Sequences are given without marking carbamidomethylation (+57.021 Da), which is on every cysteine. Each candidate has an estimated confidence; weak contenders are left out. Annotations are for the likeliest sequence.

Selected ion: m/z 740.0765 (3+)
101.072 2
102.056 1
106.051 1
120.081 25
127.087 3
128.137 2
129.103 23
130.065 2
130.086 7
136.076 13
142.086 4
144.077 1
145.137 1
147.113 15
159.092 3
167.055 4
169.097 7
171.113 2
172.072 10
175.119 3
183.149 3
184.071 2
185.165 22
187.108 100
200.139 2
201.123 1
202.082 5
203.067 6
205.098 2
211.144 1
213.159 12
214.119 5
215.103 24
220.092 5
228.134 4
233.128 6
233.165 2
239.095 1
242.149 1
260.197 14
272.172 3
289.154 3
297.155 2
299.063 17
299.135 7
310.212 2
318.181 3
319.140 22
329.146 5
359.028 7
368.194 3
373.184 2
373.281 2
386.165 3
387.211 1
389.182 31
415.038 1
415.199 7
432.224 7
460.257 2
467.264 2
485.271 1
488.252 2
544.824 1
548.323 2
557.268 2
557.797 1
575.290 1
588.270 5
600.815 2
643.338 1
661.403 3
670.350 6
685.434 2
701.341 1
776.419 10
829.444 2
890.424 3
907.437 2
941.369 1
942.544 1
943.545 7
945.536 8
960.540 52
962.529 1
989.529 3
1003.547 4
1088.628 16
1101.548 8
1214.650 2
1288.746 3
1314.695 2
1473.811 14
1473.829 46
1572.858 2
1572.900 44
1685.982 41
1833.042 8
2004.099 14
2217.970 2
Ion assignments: 147.113 -> y1, 260.197 -> y2, 373.281 -> y3, 960.540 -> y8, 1088.628 -> y9, 544.824 -> y9²⁺, 1288.746 -> y11, 1473.829 -> y14, 1572.900 -> y15, 1685.982 -> y16, 1833.042 -> y17, 945.536 -> y18²⁺, 2004.099 -> y19, 215.103 -> b2, 329.146 -> b3, 386.165 -> b4, 129.103 -> y1-H2O, 130.086 -> y1-NH3, 942.544 -> y8-H2O, 187.108 -> a2, 144.077 -> NG-CO internal, 172.072 -> NG internal, 185.165 -> LV-CO internal, 201.123 -> SL internal, 205.098 -> GF internal, 213.159 -> LV internal, 214.119 -> VN internal, 318.181 -> GFL internal, 319.140 -> NGF internal, 432.224 -> NGFL internal, 588.270 -> PEFVD internal, 102.056 -> imm E, 120.081 -> imm F
Proposed peptide: DVNGFLVGGASLKPEFVDIIK
Confidence: 0.99
PTMs: none
Calculated mass: 2217.2045 Da
Precursor error: +1.4 ppm
Explained intensity: 67%
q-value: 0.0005
Organism: Trypanosoma brucei
Stretches of unproven order: D1-V2, G8-A10, S11-L12, P14-D18

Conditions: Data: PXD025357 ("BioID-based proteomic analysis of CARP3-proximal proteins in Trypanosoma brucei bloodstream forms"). The biological material was derived from Trypanosoma brucei. Experimental condition: material: cells; time: bloodstream form. Enzyme used for proteolysis: trypsin. Mass spectrometer: Q Exactive. Fragment peaks have been charge-reduced to 1+ wherever their charge could be determined.